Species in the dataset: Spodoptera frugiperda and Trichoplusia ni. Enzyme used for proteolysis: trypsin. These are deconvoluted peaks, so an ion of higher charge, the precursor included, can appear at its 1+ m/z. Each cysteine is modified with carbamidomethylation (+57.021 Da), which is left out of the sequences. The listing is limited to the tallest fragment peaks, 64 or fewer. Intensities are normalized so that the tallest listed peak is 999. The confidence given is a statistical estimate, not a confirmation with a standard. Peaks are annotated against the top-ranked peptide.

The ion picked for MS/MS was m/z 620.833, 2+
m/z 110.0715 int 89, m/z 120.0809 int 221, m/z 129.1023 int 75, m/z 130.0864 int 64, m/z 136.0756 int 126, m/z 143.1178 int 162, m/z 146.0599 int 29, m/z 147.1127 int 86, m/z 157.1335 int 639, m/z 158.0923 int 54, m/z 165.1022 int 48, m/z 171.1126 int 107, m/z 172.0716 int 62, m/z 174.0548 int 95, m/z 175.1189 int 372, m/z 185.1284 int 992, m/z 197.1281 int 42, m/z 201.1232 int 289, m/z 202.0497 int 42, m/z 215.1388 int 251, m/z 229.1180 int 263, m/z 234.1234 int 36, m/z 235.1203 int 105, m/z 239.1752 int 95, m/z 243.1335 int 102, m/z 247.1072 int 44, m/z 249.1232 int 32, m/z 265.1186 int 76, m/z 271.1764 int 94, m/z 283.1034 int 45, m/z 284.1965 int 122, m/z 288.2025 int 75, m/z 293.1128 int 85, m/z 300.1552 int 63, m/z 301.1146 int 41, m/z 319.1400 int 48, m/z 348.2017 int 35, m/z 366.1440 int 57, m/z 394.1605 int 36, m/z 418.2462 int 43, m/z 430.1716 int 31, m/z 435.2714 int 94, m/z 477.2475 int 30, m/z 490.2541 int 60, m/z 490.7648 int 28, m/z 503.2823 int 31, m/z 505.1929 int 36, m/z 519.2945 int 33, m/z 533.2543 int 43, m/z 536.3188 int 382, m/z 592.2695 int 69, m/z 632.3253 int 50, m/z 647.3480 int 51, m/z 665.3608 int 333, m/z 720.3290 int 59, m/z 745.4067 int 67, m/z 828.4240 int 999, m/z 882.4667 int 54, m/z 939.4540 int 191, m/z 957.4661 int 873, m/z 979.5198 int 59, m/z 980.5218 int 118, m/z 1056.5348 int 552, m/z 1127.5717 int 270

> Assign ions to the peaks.
175.1189 y1 +R
288.2025 y2 +L
435.2714 y3 +F
536.3188 y4 +T
665.3608 y5 +E
828.4240 y6 +Y
957.4661 y7 +E
1056.5348 y8 +V
1127.5717 y9 +A
185.1284 b2 +LA
284.1965 b3 +V
158.0923 y1-NH3
271.1764 y2-NH3
418.2462 y3-NH3
519.2945 y4-NH3
647.3480 y5-H2O
939.4540 y7-H2O
157.1335 a2
143.1178 internal-AV-CO
171.1126 internal-AV
201.1232 internal-VE-CO
229.1180 internal-VE
249.1232 internal-TF
265.1186 internal-EY-CO
293.1128 internal-EY
300.1552 internal-AVE
394.1605 internal-YET
120.0809 Imm-F
136.0756 Imm-Y

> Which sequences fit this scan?
LAVEYETFLR - 99%